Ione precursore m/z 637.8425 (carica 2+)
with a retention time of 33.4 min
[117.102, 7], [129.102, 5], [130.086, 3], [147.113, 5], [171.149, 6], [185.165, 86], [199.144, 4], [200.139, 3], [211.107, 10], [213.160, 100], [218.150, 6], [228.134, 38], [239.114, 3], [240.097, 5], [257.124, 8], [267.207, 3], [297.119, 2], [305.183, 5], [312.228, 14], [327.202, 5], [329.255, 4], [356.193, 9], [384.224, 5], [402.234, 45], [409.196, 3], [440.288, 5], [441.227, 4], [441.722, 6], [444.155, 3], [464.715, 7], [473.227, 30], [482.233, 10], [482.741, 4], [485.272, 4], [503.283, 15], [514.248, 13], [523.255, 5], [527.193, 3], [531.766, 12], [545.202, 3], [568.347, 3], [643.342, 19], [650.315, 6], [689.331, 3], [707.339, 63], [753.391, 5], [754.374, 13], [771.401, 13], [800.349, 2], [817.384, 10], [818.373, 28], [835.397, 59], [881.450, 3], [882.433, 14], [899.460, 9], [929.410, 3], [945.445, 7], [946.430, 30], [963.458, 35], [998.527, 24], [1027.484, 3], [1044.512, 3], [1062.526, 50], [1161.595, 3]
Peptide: IVVQQGM(+15.99)TPSAK
How sure: 0.99
Modifications: oxidation on M7
Molecular formula: C54H95N15O18S
Calculated monoisotopic mass: 1273.6700 Da
Bond coverage: 11 of 11
Source protein: DNA-directed RNA polymerases I, II, and III subunit RPABC1 (POLR2E, P19388)
Species: Homo sapiens
Observed mass: 1273.670 Da
Identified fragments:
mz,ion
129.102,y1-H2O
130.086,y1-NH3
147.113,y1
171.149,int. VV-CO
185.165,a2
199.144,int. VV
200.139,y2-H2O
213.160,b2
218.150,y2
228.134,int. VQ
257.124,int. QQ
305.183,y3
312.228,b3
327.202,int. VVQ
356.193,int. VQQ
384.224,y4-H2O
402.234,y4
409.196,y8-H2O++
440.288,b4
473.227,y9-H2O++
482.233,y9++
485.272,y5-H2O
503.283,y5
523.255,y10-NH3++
531.766,y10++
568.347,b5
643.342,y7-CH4SO
650.315,y6
689.331,y7-H2O
707.339,y7
771.401,y8-CH4SO
817.384,y8-H2O
818.373,y8-NH3
835.397,y8
899.460,y9-CH4SO
945.445,y9-H2O
946.430,y9-NH3
963.458,y9
998.527,y10-CH4SO
1044.512,y10-H2O
1062.526,y10
1161.595,y11

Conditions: Sample from Homo sapiens. Precursor fragmentation: HCD.